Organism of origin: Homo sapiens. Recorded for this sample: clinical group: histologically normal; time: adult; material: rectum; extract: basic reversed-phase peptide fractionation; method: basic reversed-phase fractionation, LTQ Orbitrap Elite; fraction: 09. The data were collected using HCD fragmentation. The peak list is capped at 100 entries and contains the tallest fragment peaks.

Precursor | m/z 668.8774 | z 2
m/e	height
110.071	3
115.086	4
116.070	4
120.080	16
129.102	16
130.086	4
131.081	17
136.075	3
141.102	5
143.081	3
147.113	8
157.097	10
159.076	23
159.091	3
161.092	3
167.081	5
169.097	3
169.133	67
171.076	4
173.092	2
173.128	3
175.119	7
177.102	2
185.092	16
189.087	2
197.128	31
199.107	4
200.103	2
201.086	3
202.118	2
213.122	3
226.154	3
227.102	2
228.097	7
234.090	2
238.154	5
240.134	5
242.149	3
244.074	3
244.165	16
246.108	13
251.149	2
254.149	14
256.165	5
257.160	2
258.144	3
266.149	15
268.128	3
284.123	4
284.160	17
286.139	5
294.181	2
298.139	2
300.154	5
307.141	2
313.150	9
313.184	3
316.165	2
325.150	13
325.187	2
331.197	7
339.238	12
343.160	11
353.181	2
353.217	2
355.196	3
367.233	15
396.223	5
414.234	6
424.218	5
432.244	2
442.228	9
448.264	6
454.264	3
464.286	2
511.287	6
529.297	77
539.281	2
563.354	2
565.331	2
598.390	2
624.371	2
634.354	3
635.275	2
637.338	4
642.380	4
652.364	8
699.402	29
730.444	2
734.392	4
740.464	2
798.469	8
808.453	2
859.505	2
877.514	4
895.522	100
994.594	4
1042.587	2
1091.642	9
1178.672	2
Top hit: SASPVPVGIPTSPK
Probability: 99%
PTMs: none; Theoretical neutral mass: 1335.7398 Da; Mass error: +0.3 ppm; Backbone bonds with an ion: 12 of 13; Species: Homo sapiens; Neutral mass: 1335.740 Da
Fragment ions:
y1-H2O	129.102
y1-NH3	130.086
a2	131.081
y1	147.113
internal VG	157.097
b2	159.076
internal TS-CO	161.092
internal SP-H2O	167.081
internal PV-CO	169.133
internal TS-H2O	171.076
internal SP	185.092
internal TS	189.087
internal PV	197.128
internal PT	199.107
y2-H2O	226.154
b3-H2O	228.097
y2	244.165
b3	246.108
internal PVG	254.149
internal SPV-H2O	266.149
internal PTS-H2O	268.128
internal SPV	284.160
internal PTS	286.139
internal PVP	294.181
y3-H2O	313.184
b4-H2O	325.150
y3	331.197
b4	343.160
internal VPVG	353.217
internal ASPV	355.196
internal PVGI	367.233
y4-H2O	414.234
b5-H2O	424.218
y4	432.244
b5	442.228
y9^2	448.264
internal PVGIP	464.286
y5-H2O	511.287
y5	529.297
b6	539.281
internal PVPVGI	563.354
internal PVGIPT	565.331
y6-H2O	624.371
y6	642.380
y7	699.402
y8	798.469
b9	808.453
y9-H2O	877.514
y9	895.522
y10	994.594
y11	1091.642
y12	1178.672